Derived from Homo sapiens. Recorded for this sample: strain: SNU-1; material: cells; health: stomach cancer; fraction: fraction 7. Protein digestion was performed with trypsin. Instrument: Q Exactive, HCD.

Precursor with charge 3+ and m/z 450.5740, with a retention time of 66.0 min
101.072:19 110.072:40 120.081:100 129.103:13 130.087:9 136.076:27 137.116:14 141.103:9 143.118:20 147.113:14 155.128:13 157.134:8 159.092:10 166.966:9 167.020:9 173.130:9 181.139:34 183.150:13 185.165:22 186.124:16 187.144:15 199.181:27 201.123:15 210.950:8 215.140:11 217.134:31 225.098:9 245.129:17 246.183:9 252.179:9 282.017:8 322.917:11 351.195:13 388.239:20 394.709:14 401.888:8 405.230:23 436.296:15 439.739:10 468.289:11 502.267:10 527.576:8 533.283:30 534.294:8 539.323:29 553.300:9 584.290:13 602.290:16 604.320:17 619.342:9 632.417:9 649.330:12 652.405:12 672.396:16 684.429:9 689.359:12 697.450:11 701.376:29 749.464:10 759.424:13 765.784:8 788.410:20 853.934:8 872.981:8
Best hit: FPFGISPAQSHR[+6.0201]
ID confidence: 0.99
Mods: a heavy SILAC label on R12 | Elemental formula: C56[13C]6H90N18O16 | Error: +1.3 ppm | Matched intensity: 41% | Bond coverage: 7 of 11 | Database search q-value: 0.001 | Protein match: AT-rich interactive domain-containing protein 1A (ARID1A, O14497) | Protein positions: 1939-1950 | Measured neutral mass: 1348.700 Da
Explained peaks:
101.072 19 imm(Q)
110.072 40 imm(H)
120.081 100 imm(F)
129.103 13 unknown
130.087 9 unknown
136.076 27 unknown
137.116 14 unknown
141.103 9 unknown
143.118 20 unknown
147.113 14 unknown
155.128 13 unknown
157.134 8 unknown
159.092 10 unknown
166.966 9 unknown
167.020 9 unknown
173.130 9 unknown
181.139 34 y(1)
183.150 13 unknown
185.165 22 unknown
186.124 16 unknown
187.144 15 unknown
199.181 27 unknown
201.123 15 unknown
210.950 8 unknown
215.140 11 unknown
217.134 31 a(2)
225.098 9 unknown
245.129 17 b(2)
246.183 9 unknown
252.179 9 unknown
282.017 8 unknown
322.917 11 unknown
351.195 13 y(6)²⁺
388.239 20 unknown
394.709 14 y(7)²⁺
401.888 8 unknown
405.230 23 y(3)
436.296 15 unknown
439.739 10 unknown
468.289 11 unknown
502.267 10 int(PFGIS)
527.576 8 unknown
533.283 30 y(4)
534.294 8 unknown
539.323 29 unknown
553.300 9 y(10)²⁺
584.290 13 unknown
602.290 16 unknown
604.320 17 y(5)
619.342 9 unknown
632.417 9 unknown
649.330 12 b(6)
652.405 12 unknown
672.396 16 unknown
684.429 9 unknown
689.359 12 unknown
697.450 11 unknown
701.376 29 y(6)
749.464 10 unknown
759.424 13 unknown
765.784 8 unknown
788.410 20 y(7)
853.934 8 unknown
872.981 8 unknown